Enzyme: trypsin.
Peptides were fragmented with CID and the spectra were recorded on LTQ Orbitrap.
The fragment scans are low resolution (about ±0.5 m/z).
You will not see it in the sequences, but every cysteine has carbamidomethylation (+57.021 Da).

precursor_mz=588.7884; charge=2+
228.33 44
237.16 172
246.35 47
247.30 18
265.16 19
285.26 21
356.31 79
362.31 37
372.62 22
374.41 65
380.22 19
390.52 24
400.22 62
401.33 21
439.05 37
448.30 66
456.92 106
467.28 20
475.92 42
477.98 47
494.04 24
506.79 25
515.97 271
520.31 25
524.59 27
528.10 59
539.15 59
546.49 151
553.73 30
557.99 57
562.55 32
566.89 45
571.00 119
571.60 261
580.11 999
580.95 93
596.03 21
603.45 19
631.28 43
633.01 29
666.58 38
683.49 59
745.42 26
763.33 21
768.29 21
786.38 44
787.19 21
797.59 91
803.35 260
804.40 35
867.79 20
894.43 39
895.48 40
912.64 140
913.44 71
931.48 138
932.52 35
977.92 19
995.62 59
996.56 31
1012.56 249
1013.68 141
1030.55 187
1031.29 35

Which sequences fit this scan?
{"TYDNHGDKVK": "firm"}

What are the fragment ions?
{"228.33": "y2-H2O", "237.16": "a2", "246.35": "y2", "356.31": "y3-H2O", "362.31": "b3-H2O", "374.41": "y3", "380.22": "b3", "456.92": "y8++", "515.97": "b9++", "546.49": "y5", "580.11": "precursor-H2O++", "631.28": "b5", "683.49": "y6", "786.38": "b7-NH3", "787.19": "b7-NH3 13C", "797.59": "y7", "803.35": "b7", "804.40": "b7 13C", "895.48": "y8-NH3", "912.64": "y8", "931.48": "b8", "932.52": "b8 13C", "1012.56": "b9-H2O", "1013.68": "b9-H2O 13C", "1030.55": "b9"}